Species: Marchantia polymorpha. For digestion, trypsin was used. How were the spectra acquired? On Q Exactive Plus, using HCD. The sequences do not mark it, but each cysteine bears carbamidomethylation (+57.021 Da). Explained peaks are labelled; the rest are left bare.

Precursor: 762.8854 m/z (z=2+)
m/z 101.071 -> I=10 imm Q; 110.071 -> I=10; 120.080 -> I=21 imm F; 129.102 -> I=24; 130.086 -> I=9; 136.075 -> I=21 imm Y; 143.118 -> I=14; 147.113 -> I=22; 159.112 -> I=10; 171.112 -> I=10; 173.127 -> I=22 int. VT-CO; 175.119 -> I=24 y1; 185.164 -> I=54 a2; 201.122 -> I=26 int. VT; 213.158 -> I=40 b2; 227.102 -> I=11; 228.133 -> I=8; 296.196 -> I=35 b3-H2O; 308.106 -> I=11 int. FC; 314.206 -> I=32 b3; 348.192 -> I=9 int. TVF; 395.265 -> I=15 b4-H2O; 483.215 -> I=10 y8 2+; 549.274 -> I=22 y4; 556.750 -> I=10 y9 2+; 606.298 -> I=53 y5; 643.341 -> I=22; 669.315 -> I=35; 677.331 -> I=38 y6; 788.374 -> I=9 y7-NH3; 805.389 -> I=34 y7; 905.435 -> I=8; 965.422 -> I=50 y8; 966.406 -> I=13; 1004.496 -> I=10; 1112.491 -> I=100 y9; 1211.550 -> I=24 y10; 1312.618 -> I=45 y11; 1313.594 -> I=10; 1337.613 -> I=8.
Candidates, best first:
* LVTVFCQAGPNYR - 99%
Monoisotopic mass: 1523.7555 Da; Precursor error: +0.5 ppm; Measured neutral mass: 1523.756 Da